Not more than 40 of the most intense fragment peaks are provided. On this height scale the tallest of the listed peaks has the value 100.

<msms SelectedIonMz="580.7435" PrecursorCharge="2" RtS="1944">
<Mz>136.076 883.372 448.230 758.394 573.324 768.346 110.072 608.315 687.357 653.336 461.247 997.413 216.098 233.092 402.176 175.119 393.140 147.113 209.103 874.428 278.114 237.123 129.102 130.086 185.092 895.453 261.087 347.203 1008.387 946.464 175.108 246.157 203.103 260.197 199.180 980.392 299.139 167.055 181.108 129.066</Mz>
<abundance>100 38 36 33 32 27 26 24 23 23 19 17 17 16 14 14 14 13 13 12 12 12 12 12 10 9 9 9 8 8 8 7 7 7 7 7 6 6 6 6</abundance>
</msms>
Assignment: YNDC[Carbamidomethyl]FNTAR
Assignment confidence: almost certain
Modifications: carbamidomethylation on C4
Formula: C48H69N15O17S
Calculated mass: 1159.4717 Da
Error: +0.7 ppm
Matched intensity: 46%
Cleavages seen: 8 of 8
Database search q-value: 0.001
Protein match: Glutamate dehydrogenase (gdhA, C6EVR5)
Position in protein: 411-419
Residues whose order the peaks leave open: none
Peak identities:
* 136.076 = imm(Y)
* 175.119 = y1
* 216.098 = int NT
* 246.157 = y2
* 261.087 = b2-NH3
* 278.114 = b2
* 347.203 = y3
* 393.140 = b3
* 461.247 = y4
* 608.315 = y5
* 768.346 = y6
* 883.372 = y7
* 980.392 = y8-NH3
* 997.413 = y8

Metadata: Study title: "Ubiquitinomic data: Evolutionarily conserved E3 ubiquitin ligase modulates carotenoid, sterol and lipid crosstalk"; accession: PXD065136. Organism of origin: Phaffia rhodozyma. Recorded for this sample: strain: CBS 6938; genotype: wild type; material: cells; time: 12 h culture; extract: K-ε-GG ubiquitin remnant peptide enrichment. Digested with trypsin. Acquisition details: instrument Q Exactive HF-X, fragmentation HCD.